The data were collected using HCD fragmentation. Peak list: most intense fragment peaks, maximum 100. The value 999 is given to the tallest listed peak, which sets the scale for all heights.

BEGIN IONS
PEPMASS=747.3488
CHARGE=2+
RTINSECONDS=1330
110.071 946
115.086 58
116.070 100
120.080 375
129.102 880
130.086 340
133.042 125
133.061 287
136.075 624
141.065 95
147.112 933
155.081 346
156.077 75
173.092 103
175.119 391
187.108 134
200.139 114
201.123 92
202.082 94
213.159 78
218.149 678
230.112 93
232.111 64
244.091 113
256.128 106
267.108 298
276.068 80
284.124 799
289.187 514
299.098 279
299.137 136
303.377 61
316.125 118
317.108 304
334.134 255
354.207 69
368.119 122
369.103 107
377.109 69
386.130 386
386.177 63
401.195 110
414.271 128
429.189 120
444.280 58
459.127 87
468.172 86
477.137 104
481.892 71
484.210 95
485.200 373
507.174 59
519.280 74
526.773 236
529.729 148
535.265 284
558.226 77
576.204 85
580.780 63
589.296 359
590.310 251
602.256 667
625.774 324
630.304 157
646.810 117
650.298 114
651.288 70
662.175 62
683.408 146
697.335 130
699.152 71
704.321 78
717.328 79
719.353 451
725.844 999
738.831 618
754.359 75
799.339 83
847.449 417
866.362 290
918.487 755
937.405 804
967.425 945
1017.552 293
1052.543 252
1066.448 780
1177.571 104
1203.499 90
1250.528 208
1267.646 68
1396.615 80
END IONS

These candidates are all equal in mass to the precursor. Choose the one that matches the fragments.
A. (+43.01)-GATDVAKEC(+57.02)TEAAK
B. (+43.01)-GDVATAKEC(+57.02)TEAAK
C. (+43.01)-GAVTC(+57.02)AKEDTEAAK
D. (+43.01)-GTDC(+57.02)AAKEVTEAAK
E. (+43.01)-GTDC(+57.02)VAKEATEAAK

E
Counting the matched b and y ions gives 5 for A, 5 for B, 5 for C, 12 for D and 17 for E.

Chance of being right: 0.99
Assigned peaks:
129.102 → y1-18
130.086 → y1-17
133.042 → imm C(cam)
147.112 → y1
200.139 → y2-18
201.123 → y2-17
202.082 → b2
218.149 → y2
289.187 → y3
299.098 → b3-18
317.108 → b3
377.109 → int TDC(+57.02)
459.127 → b4-18
477.137 → b4
519.280 → y5
529.729 → b10-18^2+
576.204 → b5
580.780 → y11-17^2+
589.296 → y11^2+
590.310 → y6
646.810 → y12^2+
697.335 → y13^2+
719.353 → y7
738.831 → p-17^2+
847.449 → y8
918.487 → y9
1017.552 → y10
1177.571 → y11